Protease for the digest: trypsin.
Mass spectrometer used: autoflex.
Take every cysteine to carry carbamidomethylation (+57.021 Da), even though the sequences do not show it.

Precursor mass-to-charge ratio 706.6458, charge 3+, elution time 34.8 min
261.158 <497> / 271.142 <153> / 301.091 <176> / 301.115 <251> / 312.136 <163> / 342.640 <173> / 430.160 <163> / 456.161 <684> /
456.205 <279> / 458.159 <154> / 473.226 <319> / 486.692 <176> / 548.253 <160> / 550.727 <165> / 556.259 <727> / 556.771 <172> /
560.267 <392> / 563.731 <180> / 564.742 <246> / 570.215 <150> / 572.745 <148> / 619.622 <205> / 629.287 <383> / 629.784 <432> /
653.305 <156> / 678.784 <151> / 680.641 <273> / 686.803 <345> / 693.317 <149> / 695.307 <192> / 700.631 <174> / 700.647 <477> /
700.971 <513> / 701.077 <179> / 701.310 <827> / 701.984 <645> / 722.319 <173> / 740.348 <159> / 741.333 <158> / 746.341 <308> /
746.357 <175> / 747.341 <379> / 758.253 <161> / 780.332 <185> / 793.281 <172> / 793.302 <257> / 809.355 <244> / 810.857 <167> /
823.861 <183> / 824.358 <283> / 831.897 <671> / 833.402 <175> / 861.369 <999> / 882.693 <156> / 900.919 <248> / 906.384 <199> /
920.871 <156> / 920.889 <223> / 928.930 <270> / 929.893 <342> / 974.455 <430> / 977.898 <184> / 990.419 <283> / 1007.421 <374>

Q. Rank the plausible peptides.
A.
1. CTGHSSYITHLDWSPDNK - 99%

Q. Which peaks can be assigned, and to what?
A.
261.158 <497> [y2] / 271.142 <153> [unassigned] / 301.091 <176> [b3-H2O] / 301.115 <251> [unassigned] / 312.136 <163> [unassigned] / 342.640 <173> [unassigned] / 430.160 <163> [unassigned] / 456.161 <684> [b4] /
456.205 <279> [y4-NH3] / 458.159 <154> [unassigned] / 473.226 <319> [y4] / 486.692 <176> [unassigned] / 548.253 <160> [unassigned] / 550.727 <165> [unassigned] / 556.259 <727> [y9++] / 556.771 <172> [unassigned] /
560.267 <392> [y5] / 563.731 <180> [b10-H2O++] / 564.742 <246> [unassigned] / 570.215 <150> [unassigned] / 572.745 <148> [b10++] / 619.622 <205> [y16+++] / 629.287 <383> [b11++] / 629.784 <432> [b11++ iso1] /
653.305 <156> [y17+++] / 678.784 <151> [unassigned] / 680.641 <273> [unassigned] / 686.803 <345> [b12++] / 693.317 <149> [unassigned] / 695.307 <192> [unassigned] / 700.631 <174> [unassigned] / 700.647 <477> [precursor-H2O+++] /
700.971 <513> [precursor-NH3+++] / 701.077 <179> [unassigned] / 701.310 <827> [precursor-NH3+++ iso1] / 701.984 <645> [unassigned] / 722.319 <173> [unassigned] / 740.348 <159> [unassigned] / 741.333 <158> [unassigned] / 746.341 <308> [y6] /
746.357 <175> [unassigned] / 747.341 <379> [unassigned] / 758.253 <161> [unassigned] / 780.332 <185> [unassigned] / 793.281 <172> [unassigned] / 793.302 <257> [b7] / 809.355 <244> [unassigned] / 810.857 <167> [unassigned] /
823.861 <183> [unassigned] / 824.358 <283> [unassigned] / 831.897 <671> [y14++] / 833.402 <175> [unassigned] / 861.369 <999> [y7] / 882.693 <156> [unassigned] / 900.919 <248> [unassigned] / 906.384 <199> [b8] /
920.871 <156> [unassigned] / 920.889 <223> [unassigned] / 928.930 <270> [y16++] / 929.893 <342> [unassigned] / 974.455 <430> [y8] / 977.898 <184> [b17-NH3++] / 990.419 <283> [unassigned] / 1007.421 <374> [b9]